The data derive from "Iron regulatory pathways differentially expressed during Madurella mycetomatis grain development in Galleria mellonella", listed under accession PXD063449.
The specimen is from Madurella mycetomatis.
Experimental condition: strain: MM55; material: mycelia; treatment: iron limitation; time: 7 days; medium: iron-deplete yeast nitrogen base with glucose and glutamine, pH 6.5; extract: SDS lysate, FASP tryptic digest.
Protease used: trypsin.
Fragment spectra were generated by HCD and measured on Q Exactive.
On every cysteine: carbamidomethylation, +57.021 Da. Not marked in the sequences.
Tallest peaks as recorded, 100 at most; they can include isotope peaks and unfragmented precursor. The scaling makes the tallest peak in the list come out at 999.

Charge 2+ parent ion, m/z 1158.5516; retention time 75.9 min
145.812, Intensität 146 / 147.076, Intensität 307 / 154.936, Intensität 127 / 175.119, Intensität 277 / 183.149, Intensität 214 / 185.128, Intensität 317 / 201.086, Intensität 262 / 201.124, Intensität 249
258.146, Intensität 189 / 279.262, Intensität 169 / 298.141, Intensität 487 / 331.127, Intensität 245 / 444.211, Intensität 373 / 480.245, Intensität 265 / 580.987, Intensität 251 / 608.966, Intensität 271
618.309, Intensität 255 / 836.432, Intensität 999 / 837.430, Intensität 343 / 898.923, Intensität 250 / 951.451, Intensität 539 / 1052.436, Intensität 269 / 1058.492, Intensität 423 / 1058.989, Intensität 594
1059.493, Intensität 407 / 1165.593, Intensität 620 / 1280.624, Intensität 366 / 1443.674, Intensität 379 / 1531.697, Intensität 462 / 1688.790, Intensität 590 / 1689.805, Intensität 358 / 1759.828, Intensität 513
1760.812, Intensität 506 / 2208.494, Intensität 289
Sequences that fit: {"AIDSGLAGTSYDTLDAFTEAAAR": 0.99}
Mass error: -1.3 ppm | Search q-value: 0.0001 | Protein: dihydroneopterin aldolase (MMYC01_208281, A0A175VRK2) | Position in protein: 60-82 | Protein's organism: Madurella mycetomatis | Neutral mass: 2315.089 Da
Assigned peaks:
175.119 y1
836.432 y8
951.451 y9
1165.593 y11
1280.624 y12
1443.674 y13
1688.790 y16
1759.828 y17
185.128 b2
444.211 b5
201.086 EA internal
258.146 SGL internal
837.430 y8+i
1689.805 y16+i